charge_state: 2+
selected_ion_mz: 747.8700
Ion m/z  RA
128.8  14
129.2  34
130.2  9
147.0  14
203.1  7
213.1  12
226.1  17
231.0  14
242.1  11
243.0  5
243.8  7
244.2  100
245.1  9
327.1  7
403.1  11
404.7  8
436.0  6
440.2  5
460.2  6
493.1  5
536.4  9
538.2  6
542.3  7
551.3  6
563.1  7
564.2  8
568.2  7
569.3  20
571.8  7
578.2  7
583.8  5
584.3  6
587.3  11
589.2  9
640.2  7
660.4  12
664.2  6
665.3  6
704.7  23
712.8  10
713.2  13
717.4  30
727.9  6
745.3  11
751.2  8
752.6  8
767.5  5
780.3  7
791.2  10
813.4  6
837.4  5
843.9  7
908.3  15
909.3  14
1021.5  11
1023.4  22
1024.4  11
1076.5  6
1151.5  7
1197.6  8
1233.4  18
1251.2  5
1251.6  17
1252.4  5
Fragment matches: 147.0 (y1 +K), 244.2 (y2 +P), 460.2 (y4 +TD), 589.2 (y5 +E), 745.3 (y7 +GV), 908.3 (y8 +Y), 1023.4 (y9 +D), 1151.5 (y10 +K), 231.0 (b2 +ET), 587.3 (b5 +LKD), 1251.6 (b11), 129.2 (y1-H2O), 226.1 (y2-H2O), 213.1 (b2-H2O), 569.3 (b5-H2O), 1233.4 (b11-H2O), 203.1 (a2), 1024.4 (y9 13C), 1252.4 (b11 13C)
Call: ETLKDYGVETDPK
Conf.: 99%
Modified residues: none; Chemical formula: C65H103N15O25; Theoretical neutral mass: 1493.7250 Da; Mass error: +0.3 ppm; Intensity explained: 48%; Bonds covered: 9 of 12; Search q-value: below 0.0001; Protein: HAD-superfamily hydrolase, subfamily IA, variant 3 (Tery_0409, Q119F1); Residues: 26-38; Protein's organism: Trichodesmium erythraeum; Observed mass: 1493.725 Da; Order taken from the database: E1-T2, G7-V8, T10-D11

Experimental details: The biological source of the sample is Trichodesmium erythraeum IMS101. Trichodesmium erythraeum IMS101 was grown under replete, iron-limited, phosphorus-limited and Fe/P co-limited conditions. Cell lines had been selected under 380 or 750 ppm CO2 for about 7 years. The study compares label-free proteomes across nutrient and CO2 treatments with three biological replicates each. Experimental condition: strain: IMS101. The digesting enzyme was trypsin. Recorded on Orbitrap Fusion. Low-resolution MS/MS; allow 0.5 m/z on fragment masses.